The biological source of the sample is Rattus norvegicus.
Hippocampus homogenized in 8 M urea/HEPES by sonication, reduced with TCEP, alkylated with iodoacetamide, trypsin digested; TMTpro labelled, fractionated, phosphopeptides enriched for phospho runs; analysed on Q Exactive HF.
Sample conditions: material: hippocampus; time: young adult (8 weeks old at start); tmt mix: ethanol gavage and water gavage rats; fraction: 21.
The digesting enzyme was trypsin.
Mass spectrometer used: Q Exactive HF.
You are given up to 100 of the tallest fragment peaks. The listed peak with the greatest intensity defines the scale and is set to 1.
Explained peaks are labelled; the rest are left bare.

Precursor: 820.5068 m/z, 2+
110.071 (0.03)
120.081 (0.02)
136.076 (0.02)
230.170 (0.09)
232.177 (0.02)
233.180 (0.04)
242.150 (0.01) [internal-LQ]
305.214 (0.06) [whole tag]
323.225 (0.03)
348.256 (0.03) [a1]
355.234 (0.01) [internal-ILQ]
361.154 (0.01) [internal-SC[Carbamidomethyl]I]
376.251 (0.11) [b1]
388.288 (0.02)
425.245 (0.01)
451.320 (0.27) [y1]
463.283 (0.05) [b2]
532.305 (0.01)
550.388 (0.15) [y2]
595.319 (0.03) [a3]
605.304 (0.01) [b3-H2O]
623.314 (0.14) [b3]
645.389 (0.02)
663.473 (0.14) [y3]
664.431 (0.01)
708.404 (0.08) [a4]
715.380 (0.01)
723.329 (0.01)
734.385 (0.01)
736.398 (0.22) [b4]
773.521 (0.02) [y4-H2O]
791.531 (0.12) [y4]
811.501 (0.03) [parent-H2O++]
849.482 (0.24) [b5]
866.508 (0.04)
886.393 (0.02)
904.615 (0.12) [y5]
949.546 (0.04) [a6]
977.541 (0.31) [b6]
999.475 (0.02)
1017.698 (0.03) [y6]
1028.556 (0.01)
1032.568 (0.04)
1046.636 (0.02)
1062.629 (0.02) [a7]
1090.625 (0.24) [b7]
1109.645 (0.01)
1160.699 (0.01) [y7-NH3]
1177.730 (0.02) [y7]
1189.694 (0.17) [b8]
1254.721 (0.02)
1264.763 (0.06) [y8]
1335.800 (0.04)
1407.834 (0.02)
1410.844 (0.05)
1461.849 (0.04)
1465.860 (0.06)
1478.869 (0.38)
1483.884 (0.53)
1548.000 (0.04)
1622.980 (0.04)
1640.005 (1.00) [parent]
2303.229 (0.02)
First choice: [TMTpro]-ASC[Carbamidomethyl]ILQLVK[TMTpro] [near certain]
Mods: a TMTpro tag on the N-terminus, carbamidomethylation on C3 and a TMTpro tag on K9
Elemental formula: C61[13C]14H132N14[15N]4O19S
Explained intensity: 68%
Cleavages seen: 8 of 8
Organism: Rattus norvegicus
Measured neutral mass: 1638.999 Da